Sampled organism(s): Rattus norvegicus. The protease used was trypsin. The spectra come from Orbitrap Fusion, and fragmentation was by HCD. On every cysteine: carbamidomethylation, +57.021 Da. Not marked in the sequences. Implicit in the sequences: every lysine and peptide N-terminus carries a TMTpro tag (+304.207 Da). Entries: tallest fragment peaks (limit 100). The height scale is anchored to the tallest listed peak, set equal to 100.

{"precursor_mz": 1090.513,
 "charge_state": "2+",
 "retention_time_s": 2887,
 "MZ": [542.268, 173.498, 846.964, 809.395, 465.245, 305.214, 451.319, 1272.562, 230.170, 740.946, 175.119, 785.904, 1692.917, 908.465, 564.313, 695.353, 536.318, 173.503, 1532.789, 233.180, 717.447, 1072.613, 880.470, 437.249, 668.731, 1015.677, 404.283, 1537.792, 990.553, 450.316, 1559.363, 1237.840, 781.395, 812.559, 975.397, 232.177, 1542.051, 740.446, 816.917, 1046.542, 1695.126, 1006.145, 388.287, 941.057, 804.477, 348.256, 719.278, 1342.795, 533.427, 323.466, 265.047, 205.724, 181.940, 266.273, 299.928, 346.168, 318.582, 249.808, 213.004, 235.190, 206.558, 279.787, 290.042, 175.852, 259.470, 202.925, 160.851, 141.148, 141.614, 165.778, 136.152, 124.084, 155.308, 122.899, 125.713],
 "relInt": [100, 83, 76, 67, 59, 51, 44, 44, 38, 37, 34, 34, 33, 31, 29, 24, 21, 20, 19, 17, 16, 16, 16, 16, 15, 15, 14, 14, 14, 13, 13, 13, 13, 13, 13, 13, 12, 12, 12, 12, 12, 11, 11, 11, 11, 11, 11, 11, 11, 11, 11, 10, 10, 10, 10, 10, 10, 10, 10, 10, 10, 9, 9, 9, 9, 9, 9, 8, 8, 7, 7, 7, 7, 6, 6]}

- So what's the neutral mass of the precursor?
  Result 2179.011 Da; calc: (m/z − 1.00728) × 2.

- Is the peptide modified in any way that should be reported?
  No, nothing to report.

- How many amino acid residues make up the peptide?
  16 residues in total.

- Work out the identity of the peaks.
  y1 at 175.119, cleaved tag at 305.214, a1 at 437.249, b1 at 465.245, a2 at 536.318, y4 at 542.268, b2 at 564.313, b3 at 695.353, b4 at 809.395, a5 at 880.470, b5 at 908.465, y8 at 975.397, y11 at 1272.562

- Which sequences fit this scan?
  CVMNVPSLCGTDHTER, probability 0.99